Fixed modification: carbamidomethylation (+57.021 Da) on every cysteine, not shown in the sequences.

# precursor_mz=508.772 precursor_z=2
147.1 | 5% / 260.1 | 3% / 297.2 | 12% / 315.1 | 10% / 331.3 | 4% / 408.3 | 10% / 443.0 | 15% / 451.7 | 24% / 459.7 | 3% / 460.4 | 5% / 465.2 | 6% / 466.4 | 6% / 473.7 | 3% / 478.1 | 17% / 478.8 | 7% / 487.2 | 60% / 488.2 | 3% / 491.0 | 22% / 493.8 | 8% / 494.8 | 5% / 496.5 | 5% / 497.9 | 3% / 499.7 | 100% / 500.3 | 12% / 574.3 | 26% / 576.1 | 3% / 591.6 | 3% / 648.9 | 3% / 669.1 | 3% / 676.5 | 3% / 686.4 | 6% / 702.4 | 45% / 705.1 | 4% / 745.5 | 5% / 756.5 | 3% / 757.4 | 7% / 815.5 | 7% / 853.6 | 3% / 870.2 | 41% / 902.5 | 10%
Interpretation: (+43.01)-ASLQNEAIK
Confidence in the match: 85%
Modifications: carbamylation on the N-terminus
Elemental formula: C42H73N13O16
Calculated monoisotopic mass: 1015.5298 Da
Explained intensity: 64%
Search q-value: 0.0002
Organism: Bacillus subtilis
Neutral mass: 1015.529 Da
Order not shown by the fragments: none
Assignments:
m/z 147.1: y1
m/z 260.1: y2
m/z 297.2: b3-H2O
m/z 315.1: b3
m/z 331.3: y3
m/z 408.3: y7++
m/z 443.0: y8-H2O++ or b4
m/z 451.7: y8++
m/z 460.4: y4
m/z 499.7: precursor-H2O++
m/z 574.3: y5
m/z 686.4: b6
m/z 702.4: y6
m/z 757.4: b7
m/z 815.5: y7
m/z 870.2: b8
m/z 902.5: y8

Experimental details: Source species: Bacillus subtilis subsp. subtilis str. 168. The sample: strain: 168 trp+; material: cells; extract: Lys-C digest; method: LTQ Orbitrap Elite, CID. Fragmented by CID. Expect fragment mass errors of up to 0.5 m/z.